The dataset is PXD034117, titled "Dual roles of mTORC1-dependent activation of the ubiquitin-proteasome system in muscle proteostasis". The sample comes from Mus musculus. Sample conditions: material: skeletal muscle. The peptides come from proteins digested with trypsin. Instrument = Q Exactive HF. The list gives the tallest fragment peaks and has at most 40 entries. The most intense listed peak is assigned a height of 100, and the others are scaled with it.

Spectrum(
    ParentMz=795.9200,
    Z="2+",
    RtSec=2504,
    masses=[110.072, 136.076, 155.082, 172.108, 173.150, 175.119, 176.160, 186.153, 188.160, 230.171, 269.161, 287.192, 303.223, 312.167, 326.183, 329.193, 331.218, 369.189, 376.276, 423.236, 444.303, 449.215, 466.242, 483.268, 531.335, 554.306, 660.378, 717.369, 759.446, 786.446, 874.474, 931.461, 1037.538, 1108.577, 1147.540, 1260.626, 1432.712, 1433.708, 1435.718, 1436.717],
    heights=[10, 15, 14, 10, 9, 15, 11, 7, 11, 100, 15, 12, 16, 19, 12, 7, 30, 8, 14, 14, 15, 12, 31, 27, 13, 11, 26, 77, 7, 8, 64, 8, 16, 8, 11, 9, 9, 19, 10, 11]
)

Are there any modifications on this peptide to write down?
Yes, record a TMT 6/10/11-plex tag on the N-terminus.

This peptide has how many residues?
It has 13 residues.

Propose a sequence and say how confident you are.
[+229.1629]-TLSEVDYAPGPGR
Conf.: very strong

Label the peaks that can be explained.
175.12	y1
329.19	y3
483.27	y5
554.31	y6
717.37	y7
931.46	y9
1147.54	y11
1260.63	y12
331.22	b1
444.30	b2
531.34	b3
660.38	b4
759.45	b5
874.47	b6
1037.54	b7
1108.58	b8
312.17	y3-NH3
369.19	y4-NH3
303.22	a1
155.08	int. PG
136.08	imm Y
230.17	whole tag

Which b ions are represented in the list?
b1, b2, b3, b4, b5, b6, b7 and b8.

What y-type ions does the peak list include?
y1, y3, y5, y6, y7, y9, y11 and y12.

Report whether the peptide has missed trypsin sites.
No, none.

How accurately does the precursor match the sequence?
m/z (calc) = 795.9199; error = +0.1 ppm.